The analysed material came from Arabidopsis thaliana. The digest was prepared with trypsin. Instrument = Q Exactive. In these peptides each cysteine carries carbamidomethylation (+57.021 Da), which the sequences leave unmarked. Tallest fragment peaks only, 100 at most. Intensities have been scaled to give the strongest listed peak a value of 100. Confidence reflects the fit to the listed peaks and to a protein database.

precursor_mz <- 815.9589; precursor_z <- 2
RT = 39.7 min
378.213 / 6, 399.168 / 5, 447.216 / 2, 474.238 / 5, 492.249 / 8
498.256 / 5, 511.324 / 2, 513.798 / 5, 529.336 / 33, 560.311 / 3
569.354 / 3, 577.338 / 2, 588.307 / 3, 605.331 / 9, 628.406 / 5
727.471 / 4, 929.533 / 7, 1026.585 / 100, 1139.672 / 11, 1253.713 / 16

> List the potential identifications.
TYLNLPSDVVPATLK
Match probability: 0.99

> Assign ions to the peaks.
474.238,b4-H2O
492.249,b4
498.256,internal PSDVV
511.324,y5-H2O
513.798,y10^2
529.336,y5
577.338,a5
588.307,b5-NH3
605.331,b5
628.406,y6
727.471,y7
929.533,y9
1026.585,y10
1139.672,y11
1253.713,y12

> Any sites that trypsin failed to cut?
No missed sites.

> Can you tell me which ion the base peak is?
Ion: y10. m/z: 1026.585. Corresponds to the last 10 residues (PSDVVPATLK), charge 1+.

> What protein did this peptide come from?
Small ribosomal subunit protein eS10z (RPS10A, Q9SW09), residues 78 to 92; it is shared, with other genes numbering 6.